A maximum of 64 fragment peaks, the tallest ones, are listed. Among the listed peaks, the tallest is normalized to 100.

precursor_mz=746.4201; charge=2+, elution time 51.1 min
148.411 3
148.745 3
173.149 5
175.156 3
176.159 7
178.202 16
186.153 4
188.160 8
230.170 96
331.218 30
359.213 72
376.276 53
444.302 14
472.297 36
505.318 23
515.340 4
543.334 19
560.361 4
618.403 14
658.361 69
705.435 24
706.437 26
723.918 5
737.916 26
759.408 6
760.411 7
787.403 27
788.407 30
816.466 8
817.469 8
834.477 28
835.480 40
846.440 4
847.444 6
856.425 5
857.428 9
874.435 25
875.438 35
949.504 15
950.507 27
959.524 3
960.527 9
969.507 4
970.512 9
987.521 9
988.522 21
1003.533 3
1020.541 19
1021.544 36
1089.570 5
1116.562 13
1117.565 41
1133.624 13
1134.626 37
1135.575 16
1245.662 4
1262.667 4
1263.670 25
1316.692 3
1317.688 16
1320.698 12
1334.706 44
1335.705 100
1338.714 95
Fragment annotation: 230.170 [whole tag], 331.218 [a1], 359.213 [b1], 376.276 [y1], 444.302 [a2], 472.297 [b2], 505.318 [y2], 515.340 [a3], 543.334 [b3], 618.403 [y3], 658.361 [b4], 705.435 [y4], 759.408 [a5], 787.403 [b5], 816.466 [y5-H2O], 817.469 [y5-H2O iso1], 834.477 [y5], 846.440 [a6], 856.425 [b6-H2O], 874.435 [b6], 949.504 [y6], 959.524 [a7], 969.507 [b7-H2O], 987.521 [b7], 1020.541 [y7], 1116.562 [b8], 1133.624 [y8]
First choice: [TMT6plex]-ELADESLEK[TMT6plex] [99%]
Mods: a TMT 6/10/11-plex tag on the N-terminus and a TMT 6/10/11-plex tag on K9
Monoisotopic mass: 1490.8234 Da
Matched intensity: 46%

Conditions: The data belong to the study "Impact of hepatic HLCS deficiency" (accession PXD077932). Sample from Mus musculus. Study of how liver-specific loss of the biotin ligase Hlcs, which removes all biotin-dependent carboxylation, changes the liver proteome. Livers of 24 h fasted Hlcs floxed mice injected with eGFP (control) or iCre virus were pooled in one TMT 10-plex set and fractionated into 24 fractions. Sample details: run type: fraction series; material: liver; genotype: Hlcs floxed; time: 24 h fasted; tmt mix: eGFP-injected control and iCre-injected Hlcs liver knockout; fraction: 22. Protease used: trypsin. How were the spectra acquired? On Orbitrap Fusion Lumos, using HCD.